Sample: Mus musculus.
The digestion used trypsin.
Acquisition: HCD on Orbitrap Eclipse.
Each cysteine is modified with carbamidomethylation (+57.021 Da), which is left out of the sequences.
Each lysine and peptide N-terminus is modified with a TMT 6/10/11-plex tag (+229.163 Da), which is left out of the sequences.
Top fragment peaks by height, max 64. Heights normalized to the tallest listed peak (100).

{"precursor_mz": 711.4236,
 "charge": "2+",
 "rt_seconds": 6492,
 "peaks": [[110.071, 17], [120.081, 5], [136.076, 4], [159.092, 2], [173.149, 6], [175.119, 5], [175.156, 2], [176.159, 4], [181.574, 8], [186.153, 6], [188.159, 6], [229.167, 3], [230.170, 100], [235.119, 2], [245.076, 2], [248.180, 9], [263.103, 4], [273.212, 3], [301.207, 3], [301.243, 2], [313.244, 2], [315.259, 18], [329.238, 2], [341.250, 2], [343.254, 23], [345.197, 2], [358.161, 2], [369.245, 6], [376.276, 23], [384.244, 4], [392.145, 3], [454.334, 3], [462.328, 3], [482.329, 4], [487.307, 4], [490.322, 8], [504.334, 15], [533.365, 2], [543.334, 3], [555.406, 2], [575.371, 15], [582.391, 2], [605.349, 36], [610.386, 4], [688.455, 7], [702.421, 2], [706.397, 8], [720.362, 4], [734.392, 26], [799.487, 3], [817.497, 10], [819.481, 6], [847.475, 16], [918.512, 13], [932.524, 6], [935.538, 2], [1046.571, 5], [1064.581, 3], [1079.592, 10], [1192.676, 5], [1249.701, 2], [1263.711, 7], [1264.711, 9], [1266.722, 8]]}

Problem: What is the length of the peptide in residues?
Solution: It has 8 residues.

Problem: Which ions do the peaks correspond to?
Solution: {"376.276": "y1", "504.334": "y2", "575.371": "y3", "688.455": "y4", "817.497": "y5", "932.524": "y6", "1079.592": "y7", "343.254": "b1", "490.322": "b2", "605.349": "b3", "734.392": "b4", "847.475": "b5", "918.512": "b6", "1046.571": "b7", "487.307": "y2-NH3", "799.487": "y5-H2O", "315.259": "a1", "462.328": "a2", "706.397": "a4", "819.481": "a5", "702.421": "p-H2O++", "245.076": "internal-DE", "263.103": "internal-FD", "358.161": "internal-DEL", "392.145": "internal-FDE", "120.081": "imm F", "230.170": "cleaved tag"}

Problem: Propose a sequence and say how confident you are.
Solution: LFDELAQK (high)